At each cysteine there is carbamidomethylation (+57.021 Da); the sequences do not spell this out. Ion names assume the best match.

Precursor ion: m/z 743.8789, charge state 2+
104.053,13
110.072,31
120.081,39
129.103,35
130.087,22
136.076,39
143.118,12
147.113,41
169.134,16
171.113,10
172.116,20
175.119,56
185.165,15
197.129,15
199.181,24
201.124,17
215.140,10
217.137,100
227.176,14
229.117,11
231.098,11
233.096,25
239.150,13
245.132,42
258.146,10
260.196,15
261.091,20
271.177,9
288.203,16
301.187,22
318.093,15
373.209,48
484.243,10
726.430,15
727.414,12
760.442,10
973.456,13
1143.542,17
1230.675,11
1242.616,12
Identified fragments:
104.05	Imm-M
129.10	y1-H2O
130.09	y1-NH3
147.11	y1
217.14	a2
245.13	b2
258.15	y2-H2O
373.21	y3
484.24	y4-NH3
973.46	y8
1143.54	y10
1242.62	y11
Matches: {"MIVGIDDELQPEK": 0.90}
Modifications: none
Chemical formula: C64H107N15O23S
Theoretical neutral mass: 1485.7385 Da
Precursor mass error: +3.2 ppm
Explained intensity: 41%
Precursor neutral mass: 1485.743 Da

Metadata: Organisms in this study: Caenorhabditis elegans and Homo sapiens. The digestion used trypsin. Run on Q Exactive HF, fragmented with HCD.